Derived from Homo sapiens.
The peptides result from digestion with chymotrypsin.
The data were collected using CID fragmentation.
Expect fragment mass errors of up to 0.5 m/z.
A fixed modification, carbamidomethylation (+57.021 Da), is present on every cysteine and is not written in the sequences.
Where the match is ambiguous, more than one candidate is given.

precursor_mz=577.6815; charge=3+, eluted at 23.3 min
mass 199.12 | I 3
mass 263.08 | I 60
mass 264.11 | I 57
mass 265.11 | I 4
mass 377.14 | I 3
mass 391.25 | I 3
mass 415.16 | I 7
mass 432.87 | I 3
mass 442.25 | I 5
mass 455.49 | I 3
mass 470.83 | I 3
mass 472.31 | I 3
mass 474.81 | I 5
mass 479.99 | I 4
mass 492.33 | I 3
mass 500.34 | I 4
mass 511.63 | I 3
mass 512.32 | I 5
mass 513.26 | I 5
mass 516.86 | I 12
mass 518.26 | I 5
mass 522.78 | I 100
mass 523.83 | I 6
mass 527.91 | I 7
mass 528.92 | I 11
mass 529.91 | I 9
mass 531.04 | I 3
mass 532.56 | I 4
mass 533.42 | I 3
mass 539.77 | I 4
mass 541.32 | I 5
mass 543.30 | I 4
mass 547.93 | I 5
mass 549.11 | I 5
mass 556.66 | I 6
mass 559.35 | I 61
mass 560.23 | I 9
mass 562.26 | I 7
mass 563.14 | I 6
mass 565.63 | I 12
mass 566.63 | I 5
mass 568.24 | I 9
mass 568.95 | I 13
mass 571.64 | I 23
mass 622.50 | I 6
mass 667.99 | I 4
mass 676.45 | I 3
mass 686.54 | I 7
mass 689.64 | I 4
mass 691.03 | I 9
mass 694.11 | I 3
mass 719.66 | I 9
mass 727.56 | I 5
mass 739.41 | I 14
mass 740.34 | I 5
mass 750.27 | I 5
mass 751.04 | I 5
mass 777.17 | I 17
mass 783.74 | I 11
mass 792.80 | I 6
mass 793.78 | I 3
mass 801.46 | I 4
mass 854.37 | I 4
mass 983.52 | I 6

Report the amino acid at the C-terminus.
That is phenylalanine (F).

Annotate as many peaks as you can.
m/z 522.78: y9^2 or b16^3
m/z 527.91: b11^2
m/z 622.50: y11^2
m/z 686.54: y12^2
m/z 691.03: b14^2
m/z 719.66: b15^2
m/z 783.74: b16^2
m/z 801.46: b9

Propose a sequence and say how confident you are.
SGSGAKTVIPRKVVGKF (almost certain)

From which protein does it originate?
Cytosolic non-specific dipeptidase (CNDP2, Q96KP4), residues 324 to 340.

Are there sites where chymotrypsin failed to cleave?
Zero missed sites.